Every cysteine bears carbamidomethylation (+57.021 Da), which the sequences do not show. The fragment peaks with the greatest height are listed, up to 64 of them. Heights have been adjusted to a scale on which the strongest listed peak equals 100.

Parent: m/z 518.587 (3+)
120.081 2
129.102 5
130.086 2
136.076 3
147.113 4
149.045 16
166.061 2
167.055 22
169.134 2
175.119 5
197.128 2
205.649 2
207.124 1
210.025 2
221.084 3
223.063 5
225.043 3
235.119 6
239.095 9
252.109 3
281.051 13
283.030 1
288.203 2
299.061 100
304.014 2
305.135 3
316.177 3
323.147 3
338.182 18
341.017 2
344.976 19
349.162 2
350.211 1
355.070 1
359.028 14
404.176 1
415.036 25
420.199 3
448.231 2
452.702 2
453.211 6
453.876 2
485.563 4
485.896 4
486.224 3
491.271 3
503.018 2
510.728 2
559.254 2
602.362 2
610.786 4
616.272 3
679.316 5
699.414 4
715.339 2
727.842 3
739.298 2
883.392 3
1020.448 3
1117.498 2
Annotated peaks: none
Peptide: no peptide assigned

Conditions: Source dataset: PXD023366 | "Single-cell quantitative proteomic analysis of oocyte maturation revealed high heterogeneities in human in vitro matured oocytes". This one is from Homo sapiens. Single-cell label-free proteomics compared human oocytes at the germinal vesicle (immature) stage with metaphase II oocytes matured in vitro or in vivo, to describe protein changes during maturation and heterogeneity of in vitro matured oocytes. Several oocytes were often taken from the same donor. Sample conditions: material: oocyte (single cell); time: germinal vesicle stage; treatment: none (immature). For digestion, trypsin was used. Run on Q Exactive HF, fragmented with HCD.